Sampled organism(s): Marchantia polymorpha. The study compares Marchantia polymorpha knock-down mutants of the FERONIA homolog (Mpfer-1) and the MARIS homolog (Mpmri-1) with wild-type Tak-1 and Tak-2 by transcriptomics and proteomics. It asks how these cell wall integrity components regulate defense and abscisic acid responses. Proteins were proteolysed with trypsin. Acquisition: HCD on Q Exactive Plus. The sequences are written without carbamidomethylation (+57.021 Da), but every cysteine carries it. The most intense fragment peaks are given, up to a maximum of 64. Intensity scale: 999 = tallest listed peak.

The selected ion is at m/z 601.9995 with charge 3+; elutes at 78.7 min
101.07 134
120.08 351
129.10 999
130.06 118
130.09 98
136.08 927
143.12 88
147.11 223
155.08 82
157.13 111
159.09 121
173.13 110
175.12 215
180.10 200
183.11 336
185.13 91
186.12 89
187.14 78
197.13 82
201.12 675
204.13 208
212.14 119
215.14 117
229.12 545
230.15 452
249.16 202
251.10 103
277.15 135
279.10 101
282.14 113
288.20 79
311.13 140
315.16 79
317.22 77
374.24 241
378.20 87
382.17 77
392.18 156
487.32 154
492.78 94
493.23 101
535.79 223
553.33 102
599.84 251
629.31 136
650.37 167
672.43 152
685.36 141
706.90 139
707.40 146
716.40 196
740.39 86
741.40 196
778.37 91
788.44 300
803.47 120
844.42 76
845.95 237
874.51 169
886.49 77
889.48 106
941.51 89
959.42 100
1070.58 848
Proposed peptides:
1) LDYLTKPSGLNDIGLGK: 0.99
Modified residues: none
Mass error: -0.6 ppm
Precursor neutral mass: 1802.977 Da
Order not shown by the fragments: P7-S8, G9-L10, N11-D12
Assignments: 129.10 -> y1-H2O, 130.09 -> y1-NH3, 136.08 -> imm(Y), 147.11 -> y1, 186.12 -> y2-H2O, 187.14 -> internal LT-CO, 197.13 -> internal LT-H2O, 201.12 -> a2, 204.13 -> y2, 212.14 -> internal TK-H2O, 215.14 -> internal LT, 229.12 -> b2, 230.15 -> internal TK, 249.16 -> internal YL-CO, 251.10 -> internal DY-CO, 277.15 -> internal YL, 279.10 -> internal DY, 317.22 -> y3, 374.24 -> y4, 378.20 -> internal YLT, 392.18 -> b3, 487.32 -> y5, 493.23 -> internal DYLT, 535.79 -> y11²⁺, 599.84 -> y12²⁺, 650.37 -> y13²⁺, 706.90 -> y14²⁺, 707.40 -> y14²⁺ iso1, 716.40 -> y7, 788.44 -> y15²⁺, 845.95 -> y16²⁺, 886.49 -> y9, 1070.58 -> y11